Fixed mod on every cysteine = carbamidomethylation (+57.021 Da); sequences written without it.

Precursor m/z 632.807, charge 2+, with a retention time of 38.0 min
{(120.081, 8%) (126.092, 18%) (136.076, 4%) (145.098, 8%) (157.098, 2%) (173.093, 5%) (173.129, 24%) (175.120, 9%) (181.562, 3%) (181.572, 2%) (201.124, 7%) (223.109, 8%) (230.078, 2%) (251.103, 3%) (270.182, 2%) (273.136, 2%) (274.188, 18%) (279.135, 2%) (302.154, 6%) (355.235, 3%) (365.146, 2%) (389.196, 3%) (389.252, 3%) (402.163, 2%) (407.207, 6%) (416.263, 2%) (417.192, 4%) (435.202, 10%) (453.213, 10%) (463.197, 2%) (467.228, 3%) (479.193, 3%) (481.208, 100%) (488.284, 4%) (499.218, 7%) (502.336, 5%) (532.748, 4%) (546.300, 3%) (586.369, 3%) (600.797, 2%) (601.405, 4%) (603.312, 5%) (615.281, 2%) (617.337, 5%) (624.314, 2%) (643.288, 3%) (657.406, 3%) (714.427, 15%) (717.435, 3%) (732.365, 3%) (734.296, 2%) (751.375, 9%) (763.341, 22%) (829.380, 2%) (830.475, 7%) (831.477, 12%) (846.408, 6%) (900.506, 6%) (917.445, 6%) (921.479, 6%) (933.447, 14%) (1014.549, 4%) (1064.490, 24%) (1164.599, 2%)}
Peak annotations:
- y1, 175.120
- y2, 274.188
- y4, 488.284
- y5, 603.312
- y6, 763.341
- y7, 933.447
- y7^2, 467.228
- y8, 1064.490
- y8^2, 532.748
- b2, 201.124
- a2, 173.129
- immonium K(ac)-NH3, 126.092
Peptide: SIMK(+42.01)CDVDVR
Assignment confidence: 0.99
Modified residues: acetylation on K4 | Chemical formula: C51H89N15O18S2 | Intensity explained: 32% | Bond coverage: 7 of 9 | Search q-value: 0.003 | From protein: Actin (ACT1, P60010) | Protein positions: 281-290 | Taxon: Saccharomyces cerevisiae | Neutral mass: 1263.599 Da | Specificity: one end was not made by the enzyme

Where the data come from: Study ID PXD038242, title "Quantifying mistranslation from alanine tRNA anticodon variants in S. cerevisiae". Sample origin: Saccharomyces cerevisiae. Experimental condition: material: cells; medium: medium lacking leucine and uracil. The peptides come from proteins digested with trypsin. Peptides were fragmented with HCD and the spectra were recorded on Orbitrap Eclipse.